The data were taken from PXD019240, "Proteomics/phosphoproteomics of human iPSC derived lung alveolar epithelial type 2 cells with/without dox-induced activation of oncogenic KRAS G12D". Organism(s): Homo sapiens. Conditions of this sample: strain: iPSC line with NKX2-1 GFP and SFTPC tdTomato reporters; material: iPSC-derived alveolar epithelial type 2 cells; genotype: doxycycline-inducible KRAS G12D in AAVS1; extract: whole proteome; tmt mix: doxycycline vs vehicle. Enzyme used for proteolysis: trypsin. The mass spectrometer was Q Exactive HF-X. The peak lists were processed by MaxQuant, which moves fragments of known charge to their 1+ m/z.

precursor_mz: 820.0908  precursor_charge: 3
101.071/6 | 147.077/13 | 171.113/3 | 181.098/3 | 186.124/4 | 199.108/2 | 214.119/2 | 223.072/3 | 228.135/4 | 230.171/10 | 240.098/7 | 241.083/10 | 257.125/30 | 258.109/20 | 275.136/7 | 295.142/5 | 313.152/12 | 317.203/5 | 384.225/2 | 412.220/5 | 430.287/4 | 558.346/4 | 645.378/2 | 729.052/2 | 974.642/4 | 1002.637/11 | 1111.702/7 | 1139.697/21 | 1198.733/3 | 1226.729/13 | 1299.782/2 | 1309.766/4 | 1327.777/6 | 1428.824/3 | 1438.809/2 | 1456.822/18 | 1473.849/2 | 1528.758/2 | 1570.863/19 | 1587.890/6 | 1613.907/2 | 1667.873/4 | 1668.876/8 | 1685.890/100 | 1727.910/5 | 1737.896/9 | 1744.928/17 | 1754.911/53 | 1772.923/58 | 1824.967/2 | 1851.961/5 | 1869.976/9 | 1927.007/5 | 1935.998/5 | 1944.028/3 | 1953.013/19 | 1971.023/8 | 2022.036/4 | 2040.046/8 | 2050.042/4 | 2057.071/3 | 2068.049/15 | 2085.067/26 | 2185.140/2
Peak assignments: y1 +Q = 147.08; y2 +Q = 275.14; b1 +[+229.1629]-S = 317.20; b2 +L = 430.29; b3 +Q = 558.35; b4 +S = 645.38; b5 +K[+229.1629] = 1002.64; b6 +H = 1139.70; b7 +S = 1226.73; b8 +T = 1327.78; b9 +E = 1456.82; b10 +N = 1570.86; b11 +D = 1685.89; b12 +S = 1772.92; b13 +P = 1869.98; b14 +T = 1971.02; b15 +N = 2085.07; y2-18 = 257.13; y2-17 = 258.11; b8-18 = 1309.77; b9-18 = 1438.81; b11-18 = 1667.87; b11-17 = 1668.88; b12-18 = 1754.91; b13-18 = 1851.96; b14-18 = 1953.01; b15-17 = 2068.05; a5 = 974.64; a6 = 1111.70; a7 = 1198.73; a8 = 1299.78; a9 = 1428.82; a12 = 1744.93; a15 = 2057.07; int(PT-28) = 171.11; int(PT-18) = 181.10; int(NV-28) = 186.12; int(PT) = 199.11; int(NV) = 214.12; int(VQ) = 228.14; int(PTN-18) = 295.14; int(PTN) = 313.15; int(PTNV) = 412.22; imm(Q) = 101.07; intact tag = 230.17
Best candidate: [+229.1629]-SLQSK[+229.1629]HSTENDSPTNVQQ [high, 99%]
Share of listed intensity explained: 87% | Bonds covered: 17 of 17 | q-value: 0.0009